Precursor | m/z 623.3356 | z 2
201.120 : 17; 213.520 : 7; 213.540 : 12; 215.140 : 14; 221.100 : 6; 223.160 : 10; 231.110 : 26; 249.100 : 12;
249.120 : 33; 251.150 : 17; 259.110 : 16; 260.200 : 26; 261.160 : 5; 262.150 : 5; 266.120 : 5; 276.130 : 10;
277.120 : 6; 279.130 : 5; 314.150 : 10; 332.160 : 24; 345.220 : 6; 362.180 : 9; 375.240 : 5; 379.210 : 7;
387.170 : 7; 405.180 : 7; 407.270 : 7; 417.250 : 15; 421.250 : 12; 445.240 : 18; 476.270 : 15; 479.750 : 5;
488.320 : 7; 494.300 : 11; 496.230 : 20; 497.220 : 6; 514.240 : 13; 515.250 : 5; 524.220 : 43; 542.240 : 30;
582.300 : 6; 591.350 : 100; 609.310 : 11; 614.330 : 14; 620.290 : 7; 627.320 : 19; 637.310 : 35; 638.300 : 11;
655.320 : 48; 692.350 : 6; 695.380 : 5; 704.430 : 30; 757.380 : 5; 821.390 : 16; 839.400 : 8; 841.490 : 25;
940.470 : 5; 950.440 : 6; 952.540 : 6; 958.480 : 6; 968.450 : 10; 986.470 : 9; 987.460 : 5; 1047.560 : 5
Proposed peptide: EFQHLPSFIK
Probability: 0.99
Monoisotopic mass: 1244.6554 Da
Precursor mass error: +1.0 ppm
Bond coverage: 7 of 9
Explained peaks:
201.120 : 17 = ?; 213.520 : 7 = ?; 213.540 : 12 = ?; 215.140 : 14 = ?; 221.100 : 6 = ?; 223.160 : 10 = ?; 231.110 : 26 = ?; 249.100 : 12 = ?;
249.120 : 33 = a2; 251.150 : 17 = internal HL; 259.110 : 16 = b2-H2O; 260.200 : 26 = y2; 261.160 : 5 = internal FI; 262.150 : 5 = ?; 266.120 : 5 = ?; 276.130 : 10 = ?;
277.120 : 6 = b2; 279.130 : 5 = ?; 314.150 : 10 = internal PSF-H2O; 332.160 : 24 = internal PSF; 345.220 : 6 = ?; 362.180 : 9 = ?; 375.240 : 5 = ?; 379.210 : 7 = internal QHL;
387.170 : 7 = b3-H2O; 405.180 : 7 = b3; 407.270 : 7 = y3; 417.250 : 15 = ?; 421.250 : 12 = y7++; 445.240 : 18 = ?; 476.270 : 15 = y8-H2O++; 479.750 : 5 = ?;
488.320 : 7 = ?; 494.300 : 11 = y4; 496.230 : 20 = ?; 497.220 : 6 = ?; 514.240 : 13 = a4; 515.250 : 5 = ?; 524.220 : 43 = b4-H2O; 542.240 : 30 = b4;
582.300 : 6 = ?; 591.350 : 100 = y5; 609.310 : 11 = ?; 614.330 : 14 = parent-H2O++; 620.290 : 7 = ?; 627.320 : 19 = ?; 637.310 : 35 = b5-H2O; 638.300 : 11 = b5-NH3;
655.320 : 48 = b5; 692.350 : 6 = ?; 695.380 : 5 = ?; 704.430 : 30 = y6; 757.380 : 5 = ?; 821.390 : 16 = b7-H2O; 839.400 : 8 = b7; 841.490 : 25 = y7;
940.470 : 5 = ?; 950.440 : 6 = ?; 952.540 : 6 = y8-NH3; 958.480 : 6 = a8; 968.450 : 10 = b8-H2O; 986.470 : 9 = b8; 987.460 : 5 = ?; 1047.560 : 5 = ?

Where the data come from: Sample species: Rattus norvegicus. Proteins were proteolysed with trypsin. The instrument in this experiment was Q Exactive HF-X.